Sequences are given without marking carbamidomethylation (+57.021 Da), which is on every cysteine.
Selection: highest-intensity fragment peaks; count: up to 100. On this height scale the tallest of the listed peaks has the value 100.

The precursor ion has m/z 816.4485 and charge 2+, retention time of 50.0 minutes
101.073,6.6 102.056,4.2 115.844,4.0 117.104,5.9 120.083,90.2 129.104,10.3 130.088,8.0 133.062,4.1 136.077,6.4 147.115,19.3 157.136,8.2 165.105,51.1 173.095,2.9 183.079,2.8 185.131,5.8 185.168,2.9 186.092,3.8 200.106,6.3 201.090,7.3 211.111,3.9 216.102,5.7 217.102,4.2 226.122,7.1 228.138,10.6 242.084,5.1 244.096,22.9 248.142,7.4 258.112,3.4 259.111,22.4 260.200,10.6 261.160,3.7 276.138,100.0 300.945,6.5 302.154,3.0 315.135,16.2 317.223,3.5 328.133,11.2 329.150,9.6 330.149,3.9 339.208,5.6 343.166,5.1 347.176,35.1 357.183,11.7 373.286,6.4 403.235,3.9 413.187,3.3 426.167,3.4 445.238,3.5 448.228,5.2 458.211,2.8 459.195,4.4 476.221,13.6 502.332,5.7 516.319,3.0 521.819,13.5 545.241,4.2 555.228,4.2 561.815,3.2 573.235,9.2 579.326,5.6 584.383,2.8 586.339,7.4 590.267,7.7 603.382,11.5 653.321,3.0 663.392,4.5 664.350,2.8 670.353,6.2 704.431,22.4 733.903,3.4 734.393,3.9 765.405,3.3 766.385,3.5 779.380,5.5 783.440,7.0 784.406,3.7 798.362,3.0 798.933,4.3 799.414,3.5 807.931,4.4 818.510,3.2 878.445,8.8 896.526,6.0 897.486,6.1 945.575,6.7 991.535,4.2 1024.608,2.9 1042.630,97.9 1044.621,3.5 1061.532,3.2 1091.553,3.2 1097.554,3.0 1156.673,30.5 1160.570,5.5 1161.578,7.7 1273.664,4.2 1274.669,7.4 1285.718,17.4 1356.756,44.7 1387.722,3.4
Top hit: FQAENPQLTTELIK
Est. probability: 99%
Chemical formula: C73H118N18O24 | Share of listed intensity explained: 69% | Cleavages seen: 11 of 13 | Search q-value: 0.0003 | Neutral mass: 1630.882 Da | Stretches of unproven order: F1-Q2, Q7-L8
Peak assignments:
276.138  b2
1042.630  y9
120.083  immonium F
1356.756  y12
347.176  b3
1156.673  y10
244.096  internal-EN
259.111  b2-NH3
704.431  y6
147.115  y1
1285.718  y11
315.135  internal-AEN
476.221  b4
521.819  y9++
603.382  y5
260.200  y2
129.104  y1-H2O
329.150  internal-QAE
573.235  b5-NH3
130.088  y1-NH3
590.267  b5
248.142  a2
201.090  internal-AE
226.122  internal-PQ
945.575  y8
101.073  immonium Q
373.286  y3
200.106  internal-QA
670.353  internal-PQLTTE
216.102  internal-EN-CO
502.332  y4
339.208  internal-PQL
448.228  a4
459.195  b4-NH3
807.931  parent-NH3++
102.056  immonium E
330.149  b3-NH3
734.393  y13-NH3++
445.238  internal-LTTE
733.903  y13-H2O++
173.095  internal-AE-CO
183.079  internal-AE-H2O
458.211  b4-H2O

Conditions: Experimental condition: material: bacterial cells; medium: meat simulation medium; time: exponential growth phase. The digesting enzyme was trypsin. Data were collected with HCD fragmentation on Q Exactive HF-X.